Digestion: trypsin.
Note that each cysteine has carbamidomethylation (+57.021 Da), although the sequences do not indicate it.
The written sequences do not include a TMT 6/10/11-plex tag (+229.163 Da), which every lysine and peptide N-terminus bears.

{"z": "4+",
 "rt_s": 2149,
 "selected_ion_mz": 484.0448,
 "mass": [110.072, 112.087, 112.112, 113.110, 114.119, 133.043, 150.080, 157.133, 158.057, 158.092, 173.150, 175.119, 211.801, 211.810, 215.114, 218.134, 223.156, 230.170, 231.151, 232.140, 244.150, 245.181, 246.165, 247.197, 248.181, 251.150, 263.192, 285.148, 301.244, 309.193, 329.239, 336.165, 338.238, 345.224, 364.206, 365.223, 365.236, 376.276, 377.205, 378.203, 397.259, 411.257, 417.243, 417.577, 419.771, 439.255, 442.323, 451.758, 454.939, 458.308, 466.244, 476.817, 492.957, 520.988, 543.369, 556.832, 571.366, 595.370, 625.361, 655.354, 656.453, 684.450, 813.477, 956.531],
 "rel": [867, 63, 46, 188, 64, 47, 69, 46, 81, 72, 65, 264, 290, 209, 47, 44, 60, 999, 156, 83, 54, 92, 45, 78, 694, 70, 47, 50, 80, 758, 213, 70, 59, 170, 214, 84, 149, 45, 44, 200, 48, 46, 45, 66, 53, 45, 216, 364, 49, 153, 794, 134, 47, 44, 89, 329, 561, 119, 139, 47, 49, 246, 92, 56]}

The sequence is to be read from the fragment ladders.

The precursor, m/z 484.0448 with charge state 4+, has neutral mass 1932.150 Da.

The y series is read from the C-terminus and starts from water plus a proton (19.018):
y1 175.119: +156.101 = R
y2 232.140: +57.021 = G
y3 345.224: +113.084 = L/I
y4 458.308: +113.084 = L/I
y5 595.370: +137.062 = H
Mass difference, last y ion to MH+: 1337.79 = a gap that this step does not resolve

b-ion series, N-terminus onward, starting at 1.007 (a proton):
b1 329.239: +328.232 = V with the terminal +229.16
b2 442.323: +113.084 = L/I
b3 571.366: +129.043 = E
b4 684.450: +113.084 = L/I

b 684.450 plus y 595.370 differs from the neutral mass plus two protons by 654.34 = a gap that this step does not resolve

So far the sequence reads VLEL[654.34]HLLGR, with masses in place of the unread parts. Mass does not tell L from I, so L stands for either.

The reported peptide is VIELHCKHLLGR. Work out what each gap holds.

Gap 654.34 -> HC[+57.0215]K[+229.1629] (654.347)
Total: 1932.150 Da calculated, 1932.150 Da from the precursor.

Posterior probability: 0.99
Peak annotations: 230.170 (intact tag); 110.072 (imm(H)); 571.366 (b_3+); 556.832 (y_7++); 175.119 (y_1+); 684.450 (b_4+); 442.323 (b_2+); 329.239 (b_1+); 345.224 (y_3+); 458.308 (y_4+); 625.361 (y_8++); 476.817 (y_6++); 595.370 (y_5+); 543.369 (a_3+); 232.140 (y_2+); 301.244 (a_1+); 158.092 (y_1-NH3+); 417.577 (y_8+++ isotope); 112.087 (imm(R-NH3)); 656.453 (a_4+); 454.939 (y_9+++); 133.043 (imm(C(cam))); 655.354 (HCK internal); 215.114 (y_2-NH3+); 411.257 (b_5++); 417.243 (y_8+++)